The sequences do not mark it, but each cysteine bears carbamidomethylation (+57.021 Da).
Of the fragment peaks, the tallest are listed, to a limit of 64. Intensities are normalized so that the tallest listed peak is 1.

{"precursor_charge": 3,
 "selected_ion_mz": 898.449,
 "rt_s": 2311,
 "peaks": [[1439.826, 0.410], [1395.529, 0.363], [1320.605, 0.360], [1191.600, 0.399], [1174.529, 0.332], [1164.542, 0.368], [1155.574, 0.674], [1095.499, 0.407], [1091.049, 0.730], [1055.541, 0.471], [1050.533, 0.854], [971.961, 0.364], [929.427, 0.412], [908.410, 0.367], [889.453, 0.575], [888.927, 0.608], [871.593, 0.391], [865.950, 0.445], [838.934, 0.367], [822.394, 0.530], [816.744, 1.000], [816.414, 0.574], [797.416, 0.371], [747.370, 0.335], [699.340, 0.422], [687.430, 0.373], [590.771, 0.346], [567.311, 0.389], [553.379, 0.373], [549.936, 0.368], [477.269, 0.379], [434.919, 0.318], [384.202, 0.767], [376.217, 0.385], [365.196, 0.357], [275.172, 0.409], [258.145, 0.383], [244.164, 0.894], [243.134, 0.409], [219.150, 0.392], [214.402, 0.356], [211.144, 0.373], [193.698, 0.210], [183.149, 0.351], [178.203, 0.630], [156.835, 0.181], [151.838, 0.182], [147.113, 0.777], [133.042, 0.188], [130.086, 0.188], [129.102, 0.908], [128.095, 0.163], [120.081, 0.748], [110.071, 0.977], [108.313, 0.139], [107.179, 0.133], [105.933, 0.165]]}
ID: FVHEAEKFRPCEIPFESLTTQK (very likely, 90%)
PTMs: only the fixed ones
Chemical formula: C122H185N31O36S
Calculated mass: 2692.3319 Da
Peak assignments:
- 110.071: immonium H
- 120.081: immonium F
- 129.102: y1-H2O
- 130.086: y1-NH3
- 133.042: immonium C(cam)
- 147.113: y1
- 219.150: a2
- 258.145: y2-NH3
- 275.172: y2
- 376.217: y3
- 384.202: b3
- 477.269: y4
- 822.394: b13²⁺
- 1050.533: y9
- 1055.541: y17²⁺
- 1091.049: y18²⁺
- 1155.574: y19²⁺

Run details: Recorded for this sample: run type: standard. Precursor fragmentation: HCD. Source: synthetic peptides.